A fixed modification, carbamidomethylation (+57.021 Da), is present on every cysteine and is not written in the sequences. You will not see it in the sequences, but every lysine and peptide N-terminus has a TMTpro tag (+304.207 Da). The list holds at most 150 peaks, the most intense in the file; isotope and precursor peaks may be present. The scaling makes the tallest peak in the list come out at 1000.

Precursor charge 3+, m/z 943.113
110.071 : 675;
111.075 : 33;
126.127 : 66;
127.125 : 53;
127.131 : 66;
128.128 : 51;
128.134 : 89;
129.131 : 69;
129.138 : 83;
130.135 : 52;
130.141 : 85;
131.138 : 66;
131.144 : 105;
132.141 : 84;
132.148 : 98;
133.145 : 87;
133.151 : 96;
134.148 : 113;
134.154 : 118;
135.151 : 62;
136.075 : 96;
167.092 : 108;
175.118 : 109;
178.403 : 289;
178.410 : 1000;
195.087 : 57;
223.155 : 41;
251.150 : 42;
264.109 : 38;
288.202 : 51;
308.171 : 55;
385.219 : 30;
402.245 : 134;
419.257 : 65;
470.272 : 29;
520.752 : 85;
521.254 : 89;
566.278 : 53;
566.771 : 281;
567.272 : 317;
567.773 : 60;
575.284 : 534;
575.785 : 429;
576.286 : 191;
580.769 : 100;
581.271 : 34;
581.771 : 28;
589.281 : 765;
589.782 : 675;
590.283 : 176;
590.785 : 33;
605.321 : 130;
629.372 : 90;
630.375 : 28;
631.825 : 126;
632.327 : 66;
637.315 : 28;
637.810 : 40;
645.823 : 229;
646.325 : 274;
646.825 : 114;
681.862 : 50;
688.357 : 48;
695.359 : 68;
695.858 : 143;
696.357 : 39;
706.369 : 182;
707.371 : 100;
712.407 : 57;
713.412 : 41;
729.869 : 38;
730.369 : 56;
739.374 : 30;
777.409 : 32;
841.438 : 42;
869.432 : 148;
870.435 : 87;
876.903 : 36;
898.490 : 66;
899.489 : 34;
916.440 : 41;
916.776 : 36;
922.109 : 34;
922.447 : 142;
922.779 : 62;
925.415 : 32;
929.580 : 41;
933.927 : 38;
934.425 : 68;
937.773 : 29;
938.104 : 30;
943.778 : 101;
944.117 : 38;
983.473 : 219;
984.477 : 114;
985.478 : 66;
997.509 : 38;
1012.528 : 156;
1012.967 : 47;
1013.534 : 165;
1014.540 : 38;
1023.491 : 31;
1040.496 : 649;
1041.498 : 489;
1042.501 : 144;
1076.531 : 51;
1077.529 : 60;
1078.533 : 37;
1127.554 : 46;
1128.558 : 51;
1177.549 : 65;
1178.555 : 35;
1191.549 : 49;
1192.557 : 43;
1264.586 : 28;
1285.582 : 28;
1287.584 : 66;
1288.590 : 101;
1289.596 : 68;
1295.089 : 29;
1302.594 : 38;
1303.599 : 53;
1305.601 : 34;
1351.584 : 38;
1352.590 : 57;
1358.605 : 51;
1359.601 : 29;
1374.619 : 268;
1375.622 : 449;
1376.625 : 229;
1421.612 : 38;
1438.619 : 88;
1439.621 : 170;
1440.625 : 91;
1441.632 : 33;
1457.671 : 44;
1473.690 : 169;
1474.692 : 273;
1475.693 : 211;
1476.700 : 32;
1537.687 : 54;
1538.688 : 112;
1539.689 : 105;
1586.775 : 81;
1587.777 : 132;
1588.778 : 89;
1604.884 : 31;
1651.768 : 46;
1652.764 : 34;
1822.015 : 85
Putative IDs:
* NGETYNGHLVSCDNWM[Oxidation]NINLR, confident
Elemental formula: C113[13C]7H184N34[15N]2O39S2
Intensity explained: 65%
Protein: U6 snRNA-associated Sm-like protein LSm4 (LSM4, Q9Y4Z0)
Protein positions: 21-41
Taxon: Homo sapiens
Fragment annotation: 175.118 y1, 288.202 y2, 402.245 y3, 629.372 y5, 1076.531 y8, 1191.549 y9, 1351.584 y10, 1438.619 y11, 1537.687 y12, 419.257 b1, 605.321 b3, 706.369 b4, 869.432 b5, 983.473 b6, 1040.496 b7, 1177.549 b8, 589.281 b8²⁺, 645.823 b9²⁺, 695.359 b10²⁺, 385.219 y3-NH3, 712.407 y6-CH4SO, 898.490 y7-CH4SO, 1012.528 y8-CH4SO, 1127.554 y9-CH4SO, 1287.584 y10-CH4SO, 1374.619 y11-CH4SO, 1473.690 y12-CH4SO, 1586.775 y13-CH4SO, 688.357 b4-H2O, 580.769 b8-NH3²⁺, 637.315 b9-NH3²⁺, 729.869 b11-H2O²⁺, 841.438 a5, 308.171 internal GHL, 110.071 imm. H, 136.075 imm. Y, 126.127 tag reporter, 127.125 tag reporter, 127.131 tag reporter, 128.128 tag reporter, 128.134 tag reporter, 129.131 tag reporter, 129.138 tag reporter, 130.135 tag reporter, 130.141 tag reporter, 131.138 tag reporter, 131.144 tag reporter, 132.141 tag reporter, 132.148 tag reporter, 133.145 tag reporter, 133.151 tag reporter, 134.148 tag reporter, 134.154 tag reporter, 135.151 tag reporter, 111.075 imm. H 13C, 581.271 b8-NH3²⁺ 13C, 581.771 b8-NH3²⁺ 13C2, 589.782 b8²⁺ 13C, 590.283 b8²⁺ 13C2, 590.785 b8²⁺ 13C3, 630.375 y5 13C, 646.325 b9²⁺ 13C, 646.825 b9²⁺ 13C2, 707.371 b4 13C, 713.412 y6-CH4SO 13C, 730.369 b11-H2O²⁺ 13C, 870.435 b5 13C, 899.489 y7-CH4SO 13C, 984.477 b6 13C, 985.478 b6 13C2, 1013.534 y8-CH4SO 13C, 1014.540 y8-CH4SO 13C2, 1041.498 b7 13C, 1042.501 b7 13C2, 1077.529 y8 13C, 1078.533 y8 13C2, 1128.558 y9-CH4SO 13C, 1178.555 b8 13C, 1192.557 y9 13C, 1288.590 y10-CH4SO 13C, 1289.596 y10-CH4SO 13C2, 1352.590 y10 13C, 1375.622 y11-CH4SO 13C, 1376.625 y11-CH4SO 13C2, 1474.692 y12-CH4SO 13C, 1475.693 y12-CH4SO 13C2, 1476.700 y12-CH4SO 13C3, 1587.777 y13-CH4SO 13C, 1588.778 y13-CH4SO 13C2

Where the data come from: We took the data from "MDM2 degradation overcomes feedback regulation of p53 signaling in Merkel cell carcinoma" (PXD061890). The sample was obtained from Homo sapiens. Enzyme: trypsin. Instrument: Orbitrap Fusion Lumos (fragmentation by HCD).